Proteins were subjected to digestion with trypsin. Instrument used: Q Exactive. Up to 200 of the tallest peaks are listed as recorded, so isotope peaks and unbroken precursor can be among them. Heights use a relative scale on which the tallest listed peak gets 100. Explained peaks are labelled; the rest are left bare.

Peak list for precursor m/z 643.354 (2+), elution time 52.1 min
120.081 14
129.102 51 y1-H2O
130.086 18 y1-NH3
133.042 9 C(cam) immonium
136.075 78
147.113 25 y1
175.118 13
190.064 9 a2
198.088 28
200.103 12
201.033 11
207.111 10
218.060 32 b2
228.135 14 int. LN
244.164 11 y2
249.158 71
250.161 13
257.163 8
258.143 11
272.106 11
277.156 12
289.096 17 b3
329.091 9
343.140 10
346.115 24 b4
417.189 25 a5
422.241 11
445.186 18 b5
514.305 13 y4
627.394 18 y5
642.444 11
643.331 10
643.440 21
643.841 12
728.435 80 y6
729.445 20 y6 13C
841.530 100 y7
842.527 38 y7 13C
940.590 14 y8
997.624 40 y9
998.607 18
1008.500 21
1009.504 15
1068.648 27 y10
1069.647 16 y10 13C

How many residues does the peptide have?
12 amino acid residues.

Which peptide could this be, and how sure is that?
GC[Carbamidomethyl]AGVITLNRPK
Assignment confidence: almost certain, 99%

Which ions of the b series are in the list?
b2, b3, b4 and b5.

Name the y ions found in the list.
y1, y2, y4, y5, y6, y7, y8, y9 and y10.

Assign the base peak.
m/z 841.530 is assigned as y7, that is, the last 7 residues (ITLNRPK), charge 1+.

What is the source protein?
3-hydroxyisobutyryl-CoA hydrolase, mitochondrial (Hibch, Q5XIE6), residues 43 to 54.